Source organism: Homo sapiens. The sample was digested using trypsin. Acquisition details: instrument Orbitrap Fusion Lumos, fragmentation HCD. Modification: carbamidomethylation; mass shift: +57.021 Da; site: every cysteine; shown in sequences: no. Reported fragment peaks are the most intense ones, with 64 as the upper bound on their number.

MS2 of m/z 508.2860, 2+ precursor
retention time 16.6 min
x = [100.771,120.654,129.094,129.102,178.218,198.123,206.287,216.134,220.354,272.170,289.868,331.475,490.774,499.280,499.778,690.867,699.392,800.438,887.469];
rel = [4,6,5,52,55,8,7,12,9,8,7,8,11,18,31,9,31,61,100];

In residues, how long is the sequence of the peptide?
It contains 9 residues.

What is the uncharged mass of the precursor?
The neutral mass is 1014.557 Da, from (m/z − 1.00728) × 2.

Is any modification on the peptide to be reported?
Yes. To report: a diglycine remnant of ubiquitin on K6.

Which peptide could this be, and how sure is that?
KSTGGK[GG]APR [confident, 99%]

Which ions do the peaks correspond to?
198.123 (b2-H2O); 216.134 (b2); 272.170 (y2); 499.280 (prec-H2O^2); 499.778 (prec-NH3^2); 699.392 (y6); 800.438 (y7); 887.469 (y8)

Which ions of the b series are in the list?
b2.